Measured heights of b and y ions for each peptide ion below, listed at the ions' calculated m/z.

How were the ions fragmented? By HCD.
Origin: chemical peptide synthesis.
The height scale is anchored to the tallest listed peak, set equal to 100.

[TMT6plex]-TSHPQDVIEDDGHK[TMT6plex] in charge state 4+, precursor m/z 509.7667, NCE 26
257.171 18 y2^2+
278.158 7 b3^2+
285.682 39 y3^2+
331.218 1 b1
343.195 29 y4^2+
376.276 30 y1
390.714 9 b5^2+
400.709 7 y5^2+
418.250 10 b2
448.227 14 b6^2+
465.230 6 y6^2+
494.586 100 y11^3+
497.761 16 b7^2+
513.335 3 y2
521.772 10 y7^2+
554.303 12 b8^2+
555.309 92 b3
570.356 3 y3
571.306 8 y8^2+
618.825 8 b9^2+
628.820 26 y9^2+
676.338 15 b10^2+
692.849 7 y10^2+
733.852 11 b11^2+
741.375 5 y11^2+
762.362 7 b12^2+
800.410 2 y5
929.453 3 y6

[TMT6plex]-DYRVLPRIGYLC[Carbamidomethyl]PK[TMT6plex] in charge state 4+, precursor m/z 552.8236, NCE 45
237.168 10 y2^2+
332.684 11 b3^2+
345.197 100 b1
376.276 41 y1
377.228 4 b7^3+
382.219 3 b4^2+
433.929 2 b9^3+
438.761 8 b5^2+
473.328 71 y2
488.284 2 b10^3+
508.260 5 b2
565.338 2 b7^2+
622.032 21 y13^3+
633.359 11 y3
650.390 1 b9^2+
666.887 8 y9^2+
723.429 18 y10^2+
731.922 3 b10^2+
772.963 7 y11^2+
788.464 3 b11^2+

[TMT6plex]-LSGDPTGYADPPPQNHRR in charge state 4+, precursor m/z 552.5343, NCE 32
175.119 3 y1
334.518 3 y8^3+
343.254 1 b1
404.220 2 y6^2+
452.747 7 y7^2+
487.308 2 b3
501.273 100 y8^2+
558.786 2 y9^2+
594.305 3 y10^2+
602.335 30 b4
675.837 1 y11^2+
699.387 2 b5
704.347 4 y12^2+
800.435 4 b6
807.433 1 y6
857.457 11 b7

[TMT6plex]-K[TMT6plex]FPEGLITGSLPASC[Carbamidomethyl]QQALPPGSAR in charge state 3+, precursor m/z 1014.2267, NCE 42
175.119 25 y1
244.135 2 y5^2+
246.156 4 y2
294.218 5 b1^2+
367.752 10 b2^2+
390.210 7 y4
480.800 26 b4^2+
487.262 18 y5
509.310 77 b5^2+
565.852 88 b6^2+
584.315 100 y6
587.428 42 b1
622.394 34 b7^2+
672.918 19 b8^2+
697.399 12 y7
701.429 13 b9^2+
734.497 29 b2
744.945 14 b10^2+
768.436 18 y8
801.487 5 b11^2+
896.495 10 y9
960.592 8 b4
1017.613 15 b5
1024.553 6 y10
1130.697 19 b6
1184.584 5 y11
1243.781 6 b7
1271.616 6 y12
1342.653 4 y13
1439.706 23 y14

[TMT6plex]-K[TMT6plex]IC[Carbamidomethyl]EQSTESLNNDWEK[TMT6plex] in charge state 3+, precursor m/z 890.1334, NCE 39
294.218 13 b1^2+
350.760 12 b2^2+
376.276 100 y1
430.775 18 b3^2+
495.296 48 b4^2+
505.318 69 y2
559.326 71 b5^2+
587.428 37 b1
602.842 57 b6^2+
653.365 38 b7^2+
691.398 81 y3
700.512 11 b2
717.887 66 b8^2+
761.403 45 b9^2+
806.425 21 y4
817.945 5 b10^2+
860.543 5 b3
874.966 5 b11^2+
920.468 19 y5
989.585 11 b4
1034.510 23 y6
1117.644 9 b5
1147.594 7 y7
1204.676 5 b6
1234.627 8 y8
1305.724 3 b7
1363.669 3 y9
1434.766 4 b8
1521.798 2 b9